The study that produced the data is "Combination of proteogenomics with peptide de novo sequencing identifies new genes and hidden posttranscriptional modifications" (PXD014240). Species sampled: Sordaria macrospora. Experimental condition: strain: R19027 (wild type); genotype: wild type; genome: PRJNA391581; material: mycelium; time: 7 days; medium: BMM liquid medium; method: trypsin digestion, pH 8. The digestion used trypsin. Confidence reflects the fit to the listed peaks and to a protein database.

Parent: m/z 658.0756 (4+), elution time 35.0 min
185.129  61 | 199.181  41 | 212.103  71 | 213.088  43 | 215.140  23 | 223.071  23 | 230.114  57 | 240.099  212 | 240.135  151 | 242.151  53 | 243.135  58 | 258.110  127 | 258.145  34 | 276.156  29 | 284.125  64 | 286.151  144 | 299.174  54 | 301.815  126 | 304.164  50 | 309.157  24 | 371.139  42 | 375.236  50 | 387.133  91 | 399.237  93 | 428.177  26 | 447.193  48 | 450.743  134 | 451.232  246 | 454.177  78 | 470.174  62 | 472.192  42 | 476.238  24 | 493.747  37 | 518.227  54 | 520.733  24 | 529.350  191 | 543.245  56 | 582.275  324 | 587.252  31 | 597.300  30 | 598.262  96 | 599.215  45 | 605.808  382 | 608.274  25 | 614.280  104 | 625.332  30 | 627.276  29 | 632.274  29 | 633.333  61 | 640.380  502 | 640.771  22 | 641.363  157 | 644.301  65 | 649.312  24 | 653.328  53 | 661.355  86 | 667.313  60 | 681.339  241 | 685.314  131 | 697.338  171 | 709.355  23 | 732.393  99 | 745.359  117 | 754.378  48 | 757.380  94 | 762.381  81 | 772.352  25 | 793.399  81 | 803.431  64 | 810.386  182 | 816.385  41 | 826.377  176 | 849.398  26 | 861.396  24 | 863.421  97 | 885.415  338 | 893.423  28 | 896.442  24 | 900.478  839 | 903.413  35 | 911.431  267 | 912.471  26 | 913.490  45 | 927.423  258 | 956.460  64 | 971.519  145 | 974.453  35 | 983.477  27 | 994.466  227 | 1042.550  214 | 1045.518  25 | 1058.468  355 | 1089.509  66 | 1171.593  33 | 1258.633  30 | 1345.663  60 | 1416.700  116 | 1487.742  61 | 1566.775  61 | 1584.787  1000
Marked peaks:
276.156: y2 +EK
476.238: y4 +AE
661.355: y6 +GK
732.393: y7 +A
803.431: y8 +A
900.478: y9 +P
450.743: y9++
971.519: y10 +A
1042.550: y11 +A
1171.593: y12 +E
1258.633: y13 +S
1345.663: y14 +S
1416.700: y15 +A
1487.742: y16 +A
1584.787: y17 +P
185.129: b2 +IA
299.174: b3 +N
745.359: b7
816.385: b8 +A
903.413: b9 +S
974.453: b10 +A
258.145: y2-H2O
1566.775: y17-H2O
885.415: b9-H2O
956.460: b10-H2O
212.103: internal ASA-H2O
230.114: internal ASA
240.135: internal AAP
284.125: internal PDA
447.193: internal PDAY
518.227: internal PDAYA
543.245: internal PAASSE
Candidates:
- IANPDAYASAAPAASSEAAPAAGKAEEK (99%)
Modifications: none; Calculated monoisotopic mass: 2628.2667 Da; Precursor mass error: +2.5 ppm; Intensity explained: 39%; Cleavages seen: 20 of 27; Protein match: 60S acidic ribosomal protein P0 (SMACR_00356, A0A8S8ZQ76); Residues: 267-294; Taxon: Sordaria macrospora; Neutral mass: 2628.273 Da; Residues whose order the peaks leave open: I1-A2, P4-Y7, G23-K24, A25-E26, E27-K28